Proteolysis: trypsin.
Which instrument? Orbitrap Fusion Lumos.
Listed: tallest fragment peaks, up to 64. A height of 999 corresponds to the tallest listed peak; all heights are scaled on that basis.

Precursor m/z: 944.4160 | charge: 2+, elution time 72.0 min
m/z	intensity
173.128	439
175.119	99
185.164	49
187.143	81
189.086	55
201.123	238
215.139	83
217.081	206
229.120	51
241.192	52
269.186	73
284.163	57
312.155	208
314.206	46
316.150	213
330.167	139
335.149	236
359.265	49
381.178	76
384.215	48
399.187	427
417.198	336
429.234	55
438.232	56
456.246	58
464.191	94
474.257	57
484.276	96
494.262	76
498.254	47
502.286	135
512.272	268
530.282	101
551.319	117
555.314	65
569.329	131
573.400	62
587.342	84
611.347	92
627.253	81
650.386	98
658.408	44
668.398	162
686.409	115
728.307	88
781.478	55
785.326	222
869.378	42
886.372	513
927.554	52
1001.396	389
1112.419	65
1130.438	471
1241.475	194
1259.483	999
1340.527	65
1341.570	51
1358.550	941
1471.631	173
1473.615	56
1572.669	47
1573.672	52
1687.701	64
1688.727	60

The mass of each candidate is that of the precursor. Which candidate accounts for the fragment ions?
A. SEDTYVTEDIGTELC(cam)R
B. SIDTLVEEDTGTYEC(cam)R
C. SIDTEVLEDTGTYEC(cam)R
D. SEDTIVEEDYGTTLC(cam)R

Answer: B
Series b and y, matched ions: 3 for A, 18 for B, 15 for C and 3 for D.

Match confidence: 99%
Fragment ions: a2 (173.128) | y1 (175.119) | TL-CO internal (187.143) | DT-CO internal (189.086) | b2 (201.123) | TL internal (215.139) | DT internal (217.081) | IDT-H2O internal (312.155) | TLV internal (314.206) | b3 (316.150) | IDT internal (330.167) | y2 (335.149) | b4-H2O (399.187) | b4 (417.198) | DTLV internal (429.234) | y3 (464.191) | a5 (502.286) | b5-H2O (512.272) | b5 (530.282) | y4 (627.253) | y5 (728.307) | y6 (785.326) | y7 (886.372) | y8 (1001.396) | y9-H2O (1112.419) | y9 (1130.438) | y10-H2O (1241.475) | y10 (1259.483) | y11-H2O (1340.527) | y11 (1358.550) | y12 (1471.631) | y13 (1572.669) | y13 isotope (1573.672) | y14 (1687.701)